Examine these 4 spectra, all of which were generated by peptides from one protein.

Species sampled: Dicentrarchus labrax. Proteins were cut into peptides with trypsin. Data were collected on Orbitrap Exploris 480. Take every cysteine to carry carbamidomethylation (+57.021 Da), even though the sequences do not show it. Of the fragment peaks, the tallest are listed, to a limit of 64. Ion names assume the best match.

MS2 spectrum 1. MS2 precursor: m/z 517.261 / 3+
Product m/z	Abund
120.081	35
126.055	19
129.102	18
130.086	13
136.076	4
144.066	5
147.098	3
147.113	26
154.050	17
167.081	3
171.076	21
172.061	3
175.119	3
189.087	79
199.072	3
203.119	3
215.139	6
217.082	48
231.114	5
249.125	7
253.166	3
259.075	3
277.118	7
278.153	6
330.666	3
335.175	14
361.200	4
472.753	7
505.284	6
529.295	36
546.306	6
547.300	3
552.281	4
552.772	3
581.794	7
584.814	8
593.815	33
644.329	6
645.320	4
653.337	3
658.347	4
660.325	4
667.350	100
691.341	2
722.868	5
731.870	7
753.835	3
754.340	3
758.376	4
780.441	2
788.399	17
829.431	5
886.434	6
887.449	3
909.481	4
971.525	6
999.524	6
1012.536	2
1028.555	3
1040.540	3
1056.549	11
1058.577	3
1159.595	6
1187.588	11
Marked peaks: 120.08 [immonium F] | 129.10 [y1-H2O] | 130.09 [y1-NH3] | 147.11 [y1] | 189.09 [a2] | 199.07 [b2-H2O] | 217.08 [b2] | 249.13 [internal EF-CO] | 277.12 [internal EF] | 278.15 [y2] | 335.18 [y3] | 472.75 [y9++] | 505.28 [y5] | 529.30 [y10++] | 546.31 [internal FELR] | 584.81 [y11-H2O++] | 593.82 [y11++] | 658.35 [y12-H2O++] | 667.35 [y12++] | 691.34 [y7] | 722.87 [y13-H2O++] | 731.87 [y13++] | 788.40 [y8]
Best match: SEFELRPGEGIGMK 0.99

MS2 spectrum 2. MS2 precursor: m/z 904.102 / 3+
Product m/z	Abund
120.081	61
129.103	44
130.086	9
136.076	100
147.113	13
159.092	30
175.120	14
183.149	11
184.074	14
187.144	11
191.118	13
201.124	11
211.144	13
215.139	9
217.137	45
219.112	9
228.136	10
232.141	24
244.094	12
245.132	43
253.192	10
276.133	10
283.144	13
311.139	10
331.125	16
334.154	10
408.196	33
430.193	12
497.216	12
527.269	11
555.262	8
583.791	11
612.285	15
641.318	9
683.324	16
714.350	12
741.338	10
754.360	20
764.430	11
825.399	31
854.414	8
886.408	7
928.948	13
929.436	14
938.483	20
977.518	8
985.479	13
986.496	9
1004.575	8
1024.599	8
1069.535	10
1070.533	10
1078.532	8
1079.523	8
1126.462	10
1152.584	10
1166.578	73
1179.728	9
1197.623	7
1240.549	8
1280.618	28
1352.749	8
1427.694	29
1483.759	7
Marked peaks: 120.08 [immonium F] | 136.08 [immonium Y] | 159.09 [immonium W] | 175.12 [y1] | 201.12 [internal LS] | 217.14 [a2] | 228.14 [internal QV] | 232.14 [y2] | 244.09 [internal DQ] | 245.13 [b2] | 283.14 [internal YF-CO] | 311.14 [internal YF] | 331.13 [internal SDQ] | 334.15 [internal FW] | 408.20 [b3] | 430.19 [internal SDQV] | 497.22 [internal YFW] | 527.27 [a4] | 555.26 [b4] | 583.79 [y11++] | 612.29 [y5] | 683.32 [y6] | 714.35 [y13++] | 741.34 [b5] | 754.36 [y7] | 825.40 [y8] | 928.95 [y17++] | 938.48 [y9] | 985.48 [y18++] | 1069.54 [y10] | 1070.53 [y10 M+1] | 1078.53 [y19++] | 1166.58 [y11] | 1280.62 [y12] | 1427.69 [y13]
Best match: MLYFWLSDQVFNPMLAAAHQDGR 0.99

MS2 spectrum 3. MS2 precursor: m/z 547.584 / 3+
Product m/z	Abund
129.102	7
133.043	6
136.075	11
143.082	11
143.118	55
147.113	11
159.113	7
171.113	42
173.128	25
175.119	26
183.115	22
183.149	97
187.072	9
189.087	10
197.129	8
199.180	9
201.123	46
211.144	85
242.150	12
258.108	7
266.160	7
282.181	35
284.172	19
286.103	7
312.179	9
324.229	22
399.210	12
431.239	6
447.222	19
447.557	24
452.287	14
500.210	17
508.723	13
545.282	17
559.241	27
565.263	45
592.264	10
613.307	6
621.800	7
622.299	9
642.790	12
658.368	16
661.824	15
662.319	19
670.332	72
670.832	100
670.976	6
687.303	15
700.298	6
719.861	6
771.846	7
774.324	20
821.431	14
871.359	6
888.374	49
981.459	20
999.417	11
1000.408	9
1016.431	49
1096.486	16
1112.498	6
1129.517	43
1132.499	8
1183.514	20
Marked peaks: 129.10 [y1-H2O] | 133.04 [immonium C(cam)] | 136.08 [immonium Y] | 143.12 [a2] | 147.11 [y1] | 171.11 [b2] | 242.15 [b3] | 258.11 [internal AAD] | 266.16 [y2-H2O] | 284.17 [y2] | 431.24 [y3] | 545.28 [y4] | 592.26 [y9++] | 642.79 [y10++] | 658.37 [y5] | 700.30 [y11++] | 821.43 [y6] | 981.46 [y7] | 1096.49 [y8] | 1183.51 [y9]
Best match: VAADTSDCYLNFHK 0.99
Probably co-isolated: LSVPIIQNSQCSHR (3+), giving 175.12 [y1] | 201.12 [b2] | 312.18 [y2] | 399.21 [y3] | 559.24 [y4] | 687.30 [y5] | 888.37 [y7] | 1016.43 [y8] | 1129.52 [y9]

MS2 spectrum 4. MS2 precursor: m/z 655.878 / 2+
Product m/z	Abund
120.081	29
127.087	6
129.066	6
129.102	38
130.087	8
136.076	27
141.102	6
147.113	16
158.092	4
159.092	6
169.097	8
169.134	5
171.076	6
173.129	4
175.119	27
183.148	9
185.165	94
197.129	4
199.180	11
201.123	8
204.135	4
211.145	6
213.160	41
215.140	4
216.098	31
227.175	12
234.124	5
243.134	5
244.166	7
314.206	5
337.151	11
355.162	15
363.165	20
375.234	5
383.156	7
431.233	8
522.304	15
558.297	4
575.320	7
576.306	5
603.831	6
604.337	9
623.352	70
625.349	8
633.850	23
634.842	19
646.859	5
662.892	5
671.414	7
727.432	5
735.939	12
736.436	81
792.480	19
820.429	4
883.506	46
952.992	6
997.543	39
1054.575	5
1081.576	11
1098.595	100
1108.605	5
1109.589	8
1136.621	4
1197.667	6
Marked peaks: 120.08 [immonium F] | 158.09 [y1-NH3] | 173.13 [internal VT-CO] | 175.12 [y1] | 185.17 [a2] | 197.13 [internal IT-H2O] | 201.12 [internal VT] | 213.16 [b2] | 215.14 [internal IT] | 216.10 [internal TN] | 314.21 [b3] | 363.17 [internal TNF] | 375.23 [y3] | 522.30 [y4] | 558.30 [b5-NH3] | 575.32 [b5] | 623.35 [y5] | 736.44 [y6] | 883.51 [y7] | 997.54 [y8] | 1081.58 [y9-NH3] | 1098.60 [y9] | 1197.67 [y10]
Best match: LVTNFITFTVR 0.99

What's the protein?
Cholesteryl ester transfer protein (cetp, A0A8P4K1R6).

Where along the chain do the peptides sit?
SEFELRPGEGIGMK (99-112), VAADTSDCYLNFHK (188-201), LVTNFITFTVR (218-228), MLYFWLSDQVFNPMLAAAHQDGR (312-334).

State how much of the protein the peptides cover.
The sequence coverage is 62 of 528 residues, equal to 12%.